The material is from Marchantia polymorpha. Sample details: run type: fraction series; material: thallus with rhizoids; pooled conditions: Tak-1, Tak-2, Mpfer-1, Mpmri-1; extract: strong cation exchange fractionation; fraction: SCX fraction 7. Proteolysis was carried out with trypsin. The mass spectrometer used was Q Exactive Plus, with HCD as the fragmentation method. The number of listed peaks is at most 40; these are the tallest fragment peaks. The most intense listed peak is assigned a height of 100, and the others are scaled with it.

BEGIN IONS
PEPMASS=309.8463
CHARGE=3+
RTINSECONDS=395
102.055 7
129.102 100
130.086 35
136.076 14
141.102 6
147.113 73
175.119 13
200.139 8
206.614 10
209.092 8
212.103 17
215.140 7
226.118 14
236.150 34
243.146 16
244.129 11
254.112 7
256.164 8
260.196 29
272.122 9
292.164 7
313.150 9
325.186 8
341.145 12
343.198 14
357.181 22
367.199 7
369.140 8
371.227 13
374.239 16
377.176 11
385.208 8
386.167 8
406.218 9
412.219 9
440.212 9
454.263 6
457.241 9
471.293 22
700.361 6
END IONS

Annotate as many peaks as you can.
y(1) 147.113, y(2) 260.196, y(3) 374.239, y(4) 471.293, y(4)^2+ 236.150, y(6) 700.361, b(3) 343.198, b(4) 457.241, y(1)-H2O 129.102, y(1)-NH3 130.086, y(4)-NH3 454.263, y(7)-NH3^2+ 406.218, b(3)-H2O 325.186, b(4)-NH3 440.212, int NP 212.103, int KD 244.129

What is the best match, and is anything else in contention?
VKDNPNLK
Estimated confidence: 0.99

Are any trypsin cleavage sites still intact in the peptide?
Yes, 1; the enzyme did not cut after K2.